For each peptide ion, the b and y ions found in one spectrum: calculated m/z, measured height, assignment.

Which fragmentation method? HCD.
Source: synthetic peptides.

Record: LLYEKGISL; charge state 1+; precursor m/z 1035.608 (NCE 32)
219.134 4 y2
227.175 51 b2
390.239 38 b3
517.334 66 y5
519.281 35 b4
646.377 17 y6
647.376 20 b5
704.398 100 b6
809.440 18 y7
817.482 64 b7
904.514 18 b8
922.524 6 y8

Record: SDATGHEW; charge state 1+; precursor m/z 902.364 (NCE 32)
203.066 6 b2
432.173 10 b5
471.199 55 y3
528.220 26 y4
569.231 100 b6
629.268 15 y5
698.274 99 b7
700.305 21 y6

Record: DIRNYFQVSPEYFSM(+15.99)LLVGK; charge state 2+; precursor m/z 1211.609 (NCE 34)
147.113 19 y1
204.134 100 y2
229.118 3 b2
303.203 84 y3
385.219 13 b3
416.287 47 y4
499.262 7 b4
529.371 20 y5
601.810 3 y10(2+)
662.326 17 b5
675.328 14 b11(2+)
756.859 21 b12(2+)
763.438 10 y7
809.394 31 b6
830.394 20 b13(2+)
873.910 11 b14(2+)
937.453 41 b7
947.427 4 b15(2+)
1003.969 3 b16(2+)
1019.503 4 y17(2+)
1036.521 96 b8
1097.554 3 y18(2+)
1123.553 96 b9
1154.096 5 y19(2+)
1202.613 3 y10
1299.665 4 y11
1349.648 24 b11
1386.697 3 y12
1512.712 7 b12

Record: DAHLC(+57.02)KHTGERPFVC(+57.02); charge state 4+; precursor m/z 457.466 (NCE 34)
179.048 100 y1
187.071 3 b2
278.117 2 y2
324.130 28 b3
339.673 1 y5(2+)
363.174 1 b6(2+)
404.195 2 y6(2+)
431.703 6 b7(2+)
435.875 3 b11(3+)
437.214 8 b4
468.226 8 b12(3+)
482.227 8 b8(2+)
501.911 13 y12(3+)
517.249 52 b13(3+)
550.272 21 b14(3+)
575.259 1 b10(2+)
597.245 4 b5
653.309 3 b11(2+)
701.836 2 b12(2+)
725.340 4 b6
752.363 2 y12(2+)
775.370 24 b13(2+)

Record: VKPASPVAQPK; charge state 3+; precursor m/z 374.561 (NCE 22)
147.113 1 y1
222.134 2 y4(2+)
228.171 3 b2
242.150 5 b5(2+)
244.166 32 y2
271.668 1 y5(2+)
290.676 54 b6(2+)
320.195 100 y6(2+)
325.223 3 b3
340.211 4 b7(2+)
363.711 3 y7(2+)
372.224 3 y3
375.729 1 b8(2+)
439.758 1 b9(2+)
443.261 83 y4
447.756 17 y9(2+)
483.293 17 b5
511.803 13 y10(2+)
542.330 32 y5
580.345 4 b6
639.382 24 y6
679.414 1 b7
726.414 3 y7
750.451 1 b8
797.452 1 y8
894.504 1 y9

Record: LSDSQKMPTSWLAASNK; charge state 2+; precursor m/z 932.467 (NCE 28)
147.113 3 y1
201.123 2 b2
261.156 10 y2
316.150 4 b3
348.188 19 y3
403.182 6 b4
419.225 15 y4
490.262 21 y5
531.241 16 b5
603.346 9 y6
631.298 2 b11(2+)
659.336 17 b6
667.350 3 y12(2+)
687.840 3 b12(2+)
723.358 4 b13(2+)
731.380 4 y13(2+)
758.877 1 b14(2+)
774.896 15 y14(2+)
789.425 5 y7
790.376 61 b7
832.409 11 y15(2+)
859.414 1 b16(2+)
875.925 10 y16(2+)
887.429 3 b8
977.505 3 y9
988.477 3 b9
1074.558 100 y10
1205.598 39 y11
1261.588 6 b11
1333.693 18 y12
1374.672 7 b12
1445.709 6 b13
1516.746 4 b14
1603.778 1 b15

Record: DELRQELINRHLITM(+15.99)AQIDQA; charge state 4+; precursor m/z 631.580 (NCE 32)
218.114 16 y2
245.077 11 b2
506.611 8 b12(3+)
514.262 15 b4
544.306 20 b13(3+)
547.291 7 y14(3+)
577.988 30 b14(3+)
627.000 100 b15(3+)
634.341 18 b10(2+)
650.679 76 b16(3+)
693.365 95 b17(3+)
702.871 33 b11(2+)
759.413 48 b12(2+)
760.414 20 y19(3+)
815.955 73 b13(2+)
866.479 31 b14(2+)
939.996 24 b15(2+)
975.515 29 b16(2+)
1039.544 28 b17(2+)

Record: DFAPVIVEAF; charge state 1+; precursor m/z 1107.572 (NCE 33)
166.086 13 y1
237.123 9 y2
263.103 48 b2
334.140 77 b3
366.166 5 y3
431.193 69 b4
530.261 100 b5
578.318 6 y5
643.345 59 b6
742.413 20 b7
774.440 11 y7
871.456 10 b8
942.493 4 b9

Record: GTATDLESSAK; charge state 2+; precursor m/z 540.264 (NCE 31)
147.113 49 y1
159.076 62 b2
218.150 5 y2
230.114 21 b3
305.182 12 y3
331.161 10 b4
392.214 22 y4
425.711 8 y8(2+)
461.230 9 y9(2+)
521.257 39 y5
634.341 50 y6
749.368 90 y7
850.415 100 y8
921.452 74 y9

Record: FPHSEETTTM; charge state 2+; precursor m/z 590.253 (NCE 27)
150.058 84 y1
245.128 5 b2
251.106 100 y2
352.154 5 y3
364.156 3 b6(2+)
382.187 7 b3
414.680 5 b7(2+)
453.201 1 y4
465.204 4 b8(2+)
469.219 3 b4
515.727 2 b9(2+)
598.262 7 b5
727.305 18 b6
828.352 25 b7
929.400 46 b8
1030.448 32 b9

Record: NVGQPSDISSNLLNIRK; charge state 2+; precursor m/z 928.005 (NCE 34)
147.113 2 y1
214.119 66 b2
271.140 28 b3
303.214 6 y2
399.199 8 b4
416.298 4 y3
530.341 12 y4
636.867 2 y11(2+)
643.425 11 y5
728.910 22 y13(2+)
756.509 5 y6
821.450 5 y15(2+)
870.552 6 y7
957.584 12 y8
1044.616 37 y9
1157.700 24 y10
1272.727 10 y11
1359.759 12 y12
1456.812 100 y13
1584.870 2 y14
1641.892 10 y15

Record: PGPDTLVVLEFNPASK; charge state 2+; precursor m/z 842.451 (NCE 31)
147.113 31 y1
155.081 31 b2
234.145 34 y2
367.161 78 b4
402.235 100 y4
468.209 15 b5
516.278 22 y5
581.293 44 b6
663.346 45 y6
680.361 64 b7
765.414 21 y14(2+)
779.430 37 b8
792.389 49 y7
892.514 25 b9
905.473 81 y8
1004.541 98 y9
1021.556 17 b10
1103.609 74 y10
1168.625 12 b11
1216.694 24 y11
1282.668 18 b12
1317.741 24 y12